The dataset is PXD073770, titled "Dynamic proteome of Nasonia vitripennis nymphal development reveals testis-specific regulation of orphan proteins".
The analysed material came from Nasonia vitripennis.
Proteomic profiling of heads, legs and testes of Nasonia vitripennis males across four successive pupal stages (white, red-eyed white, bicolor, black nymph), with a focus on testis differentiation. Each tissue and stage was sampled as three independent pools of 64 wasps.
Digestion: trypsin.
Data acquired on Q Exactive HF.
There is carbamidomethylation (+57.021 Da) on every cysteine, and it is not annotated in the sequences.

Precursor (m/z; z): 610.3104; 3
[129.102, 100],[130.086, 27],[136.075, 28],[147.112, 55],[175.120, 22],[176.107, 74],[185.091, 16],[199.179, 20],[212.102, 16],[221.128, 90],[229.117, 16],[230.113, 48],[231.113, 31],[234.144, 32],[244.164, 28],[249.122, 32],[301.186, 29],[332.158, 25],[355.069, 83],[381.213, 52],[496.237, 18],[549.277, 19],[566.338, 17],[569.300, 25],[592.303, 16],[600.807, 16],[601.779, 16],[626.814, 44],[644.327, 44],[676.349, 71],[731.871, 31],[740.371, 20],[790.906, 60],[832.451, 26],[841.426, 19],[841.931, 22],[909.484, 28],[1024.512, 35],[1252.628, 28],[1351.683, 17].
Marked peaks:
ion	m/z
y1-H2O	129.102
y1-NH3	130.086
y1	147.112
internal TQ-H2O	212.102
a2	221.128
internal DI	229.117
internal TQ	230.113
b2-H2O	231.113
y2	244.164
b2	249.122
y3	301.186
b3-H2O	332.158
y5	566.338
y10^2	569.300
y11^2	626.814
y12^2	676.349
y13-NH3^2	731.871
y13^2	740.371
y14^2	790.906
y15^2	841.426
y15^2 iso1	841.931
y8	909.484
y9	1024.512
y11	1252.628
y12	1351.683
Top hit: FTTQVDIDSQQHKGPK - near certain, 99%
Molecular formula: C79H125N23O27 | Precursor mass error: -1.2 ppm | Matched intensity: 65% | Bonds covered: 12 of 15 | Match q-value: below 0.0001 | Residues the ladder does not order: S9-Q11, H12-K13